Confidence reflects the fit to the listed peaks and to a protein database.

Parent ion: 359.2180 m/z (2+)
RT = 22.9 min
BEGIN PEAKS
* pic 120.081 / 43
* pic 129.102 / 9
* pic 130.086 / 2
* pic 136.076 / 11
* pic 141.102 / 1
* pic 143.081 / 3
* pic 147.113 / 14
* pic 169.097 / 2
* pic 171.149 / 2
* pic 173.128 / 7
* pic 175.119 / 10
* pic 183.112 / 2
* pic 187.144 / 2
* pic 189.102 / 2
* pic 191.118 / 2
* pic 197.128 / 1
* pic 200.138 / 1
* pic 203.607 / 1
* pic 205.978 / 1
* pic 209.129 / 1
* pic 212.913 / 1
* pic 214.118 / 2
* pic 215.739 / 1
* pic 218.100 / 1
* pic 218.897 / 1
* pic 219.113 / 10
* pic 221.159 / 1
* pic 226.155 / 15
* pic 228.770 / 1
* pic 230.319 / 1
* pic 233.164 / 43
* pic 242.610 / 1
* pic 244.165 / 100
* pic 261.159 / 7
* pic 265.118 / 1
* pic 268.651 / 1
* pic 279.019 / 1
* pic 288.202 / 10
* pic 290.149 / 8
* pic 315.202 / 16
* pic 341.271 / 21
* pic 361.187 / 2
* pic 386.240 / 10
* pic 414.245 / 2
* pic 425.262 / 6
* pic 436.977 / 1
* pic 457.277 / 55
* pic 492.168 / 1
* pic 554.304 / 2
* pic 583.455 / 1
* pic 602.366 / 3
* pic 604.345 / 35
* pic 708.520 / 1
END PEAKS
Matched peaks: {"147.11": "y1", "244.17": "y2", "315.20": "y3", "386.24": "y4", "457.28": "y5", "604.35": "y6", "261.16": "b2", "129.10": "y1-H2O", "130.09": "y1-NH3", "226.16": "y2-H2O", "233.16": "a2", "141.10": "internal-AP-CO", "143.08": "internal-AA", "169.10": "internal-AP", "191.12": "internal-FA-CO", "214.12": "internal-AAA", "219.11": "internal-FA", "290.15": "internal-FAA", "361.19": "internal-FAAA", "120.08": "F immonium"}
ID: IFAAAPK 99%
Matched intensity: 79% | Cleavages seen: 6 of 6 | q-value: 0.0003 | Neutral mass: 716.421 Da | Order not shown by the fragments: none

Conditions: Sampled organism(s): Candidatus Thiodictyon syntrophicum str. Cad16. Purple sulfur bacterium str. Cad16T cultures were incubated in dialysis bags in the Lake Cadagno chemocline for three months. Samples were taken during day (light) and night (dark) to compare the proteome by label-free quantitative proteomics. The protein sample was treated with trypsin for digestion. Acquired on Q Exactive with HCD.